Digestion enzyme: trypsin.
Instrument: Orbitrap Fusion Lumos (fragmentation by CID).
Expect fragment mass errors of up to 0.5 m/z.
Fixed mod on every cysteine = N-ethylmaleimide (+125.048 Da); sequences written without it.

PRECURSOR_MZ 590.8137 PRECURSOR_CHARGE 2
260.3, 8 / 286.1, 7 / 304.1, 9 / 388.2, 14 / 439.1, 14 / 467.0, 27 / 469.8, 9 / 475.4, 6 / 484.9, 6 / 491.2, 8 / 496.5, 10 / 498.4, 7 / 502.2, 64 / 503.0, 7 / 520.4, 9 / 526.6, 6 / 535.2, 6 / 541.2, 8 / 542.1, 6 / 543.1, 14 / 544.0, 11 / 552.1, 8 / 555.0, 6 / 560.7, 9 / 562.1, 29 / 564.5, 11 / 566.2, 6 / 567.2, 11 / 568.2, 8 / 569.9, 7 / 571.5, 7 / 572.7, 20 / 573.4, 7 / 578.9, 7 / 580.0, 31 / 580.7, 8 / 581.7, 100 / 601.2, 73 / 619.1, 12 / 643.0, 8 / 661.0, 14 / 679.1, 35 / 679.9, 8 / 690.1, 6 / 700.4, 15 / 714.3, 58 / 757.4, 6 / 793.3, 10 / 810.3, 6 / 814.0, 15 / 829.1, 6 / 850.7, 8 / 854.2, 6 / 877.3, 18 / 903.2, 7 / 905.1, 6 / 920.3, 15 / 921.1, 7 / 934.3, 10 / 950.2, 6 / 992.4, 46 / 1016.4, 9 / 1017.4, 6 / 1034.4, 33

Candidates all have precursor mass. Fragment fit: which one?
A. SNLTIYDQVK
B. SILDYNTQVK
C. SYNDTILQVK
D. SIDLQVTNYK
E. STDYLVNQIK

Candidate E. Compare the matched b and y ions: 1 for A, 3 for B, 2 for C, 3 for D and 16 for E.

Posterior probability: 99%
Peaks accounted for:
- y2, 260.3
- y3, 388.2
- y4, 502.2
- y5, 601.2
- y6, 714.3
- y7, 877.3
- y8, 992.4
- b3, 304.1
- b4, 467.0
- b5, 580.0
- b6, 679.1
- b7, 793.3
- b9, 1034.4
- b3-H2O, 286.1
- b5-H2O, 562.1
- b6-H2O, 661.0
- b8-H2O, 903.2
- b9-H2O, 1016.4
- a4 or y7++, 439.1
- precursor-H2O++, 581.7
- y4 13C, 503.0